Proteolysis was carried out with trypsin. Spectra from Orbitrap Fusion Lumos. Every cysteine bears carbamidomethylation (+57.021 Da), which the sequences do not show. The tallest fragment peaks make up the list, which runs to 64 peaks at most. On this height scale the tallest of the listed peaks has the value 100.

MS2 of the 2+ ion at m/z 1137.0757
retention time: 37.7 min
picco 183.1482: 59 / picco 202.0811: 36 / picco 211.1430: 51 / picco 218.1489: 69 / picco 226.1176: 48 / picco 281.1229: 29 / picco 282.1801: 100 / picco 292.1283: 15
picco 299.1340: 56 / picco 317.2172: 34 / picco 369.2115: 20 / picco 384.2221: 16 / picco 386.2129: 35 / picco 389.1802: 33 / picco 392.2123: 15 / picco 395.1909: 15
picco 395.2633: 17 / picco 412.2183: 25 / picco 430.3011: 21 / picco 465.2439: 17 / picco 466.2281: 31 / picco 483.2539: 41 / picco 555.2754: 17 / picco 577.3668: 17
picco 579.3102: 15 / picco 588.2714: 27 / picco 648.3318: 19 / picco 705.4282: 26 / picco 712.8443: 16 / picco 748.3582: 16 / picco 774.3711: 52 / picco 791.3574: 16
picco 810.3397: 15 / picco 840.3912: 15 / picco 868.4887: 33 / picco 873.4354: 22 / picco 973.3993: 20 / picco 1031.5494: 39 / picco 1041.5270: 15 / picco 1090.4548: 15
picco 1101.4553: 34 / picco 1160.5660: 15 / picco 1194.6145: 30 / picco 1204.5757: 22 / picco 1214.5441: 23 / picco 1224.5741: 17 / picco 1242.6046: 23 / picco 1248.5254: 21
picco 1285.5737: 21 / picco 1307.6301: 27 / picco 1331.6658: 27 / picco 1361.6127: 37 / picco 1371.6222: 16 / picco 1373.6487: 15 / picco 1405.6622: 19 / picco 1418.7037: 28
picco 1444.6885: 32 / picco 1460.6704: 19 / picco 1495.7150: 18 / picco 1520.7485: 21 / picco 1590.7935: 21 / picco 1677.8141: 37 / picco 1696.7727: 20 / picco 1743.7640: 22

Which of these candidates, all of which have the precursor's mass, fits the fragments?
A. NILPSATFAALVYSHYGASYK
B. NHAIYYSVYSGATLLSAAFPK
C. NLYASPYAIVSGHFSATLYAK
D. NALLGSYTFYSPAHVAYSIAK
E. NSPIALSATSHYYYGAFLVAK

E, namely NSPIALSATSHYYYGAFLVAK.

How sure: secure, 99%
Peak identities:
183.1482: internal PI-CO
202.0811: b2
211.1430: internal PI
218.1489: y2
281.1229: b3-H2O
282.1801: internal PIA
292.1283: internal YGA
299.1340: b3
317.2172: y3
369.2115: internal SPIA
384.2221: a4
395.1909: b4-NH3
395.2633: internal PIAL
412.2183: b4
430.3011: y4
465.2439: b5-H2O
466.2281: b5-NH3
483.2539: b5
577.3668: y5
579.3102: b6-NH3
705.4282: y7
840.3912: b16-NH3++
868.4887: y8
1031.5494: y9
1194.6145: y10
1242.6046: b12
1331.6658: y11
1405.6622: b13
1418.7037: y12
1590.7935: y14
1677.8141: y15
1696.7727: b16